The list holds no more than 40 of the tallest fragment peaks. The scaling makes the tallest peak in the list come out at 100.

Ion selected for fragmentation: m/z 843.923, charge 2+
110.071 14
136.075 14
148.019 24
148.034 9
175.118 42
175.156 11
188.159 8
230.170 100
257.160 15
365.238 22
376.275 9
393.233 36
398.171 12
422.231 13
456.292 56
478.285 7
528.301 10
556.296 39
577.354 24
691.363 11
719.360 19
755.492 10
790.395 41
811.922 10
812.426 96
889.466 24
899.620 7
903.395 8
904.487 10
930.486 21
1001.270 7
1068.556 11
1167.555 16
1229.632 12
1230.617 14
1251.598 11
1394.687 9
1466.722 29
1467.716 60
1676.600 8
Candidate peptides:
1. [TMT6plex]-YYYAVYDM[Oxidation]VVR [0.99]
PTMs: a TMT 6/10/11-plex tag on the N-terminus and oxidation on M8 | Elemental formula: C77[13C]4H116N15[15N]O21S | Theoretical neutral mass: 1685.8326 Da | Intensity explained: 55% | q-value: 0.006 | Protein match: Laminin subunit beta-1 (Lamb1, P02469) | Taxon: Mus musculus | Observed mass: 1685.831 Da | Order not fixed by the main ion series: Y6-D7, M8-V10
Peak identities:
110.071 14 unknown
136.075 14 imm Y
148.019 24 unknown
148.034 9 unknown
175.118 42 y1
175.156 11 unknown
188.159 8 unknown
230.170 100 whole tag
257.160 15 y2-NH3
365.238 22 a1
376.275 9 unknown
393.233 36 b1
398.171 12 int YYA
422.231 13 unknown
456.292 56 y4-CH4SO
478.285 7 unknown
528.301 10 a2
556.296 39 b2
577.354 24 unknown
691.363 11 a3
719.360 19 b3
755.492 10 unknown
790.395 41 b4
811.922 10 p-CH4SO^2+
812.426 96 unknown
889.466 24 b5
899.620 7 unknown
903.395 8 unknown
904.487 10 y8-CH4SO
930.486 21 unknown
1001.270 7 unknown
1068.556 11 unknown
1167.555 16 b7
1229.632 12 unknown
1230.617 14 y10-CH4SO
1251.598 11 unknown
1394.687 9 unknown
1466.722 29 unknown
1467.716 60 unknown
1676.600 8 unknown

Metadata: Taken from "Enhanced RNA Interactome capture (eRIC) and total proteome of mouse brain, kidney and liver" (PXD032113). Biological source: Mus musculus. Experimental condition: strain: C57BL/6J; genotype: wild type. Proteolysis: trypsin. The experiment used Orbitrap Fusion Lumos as its mass spectrometer.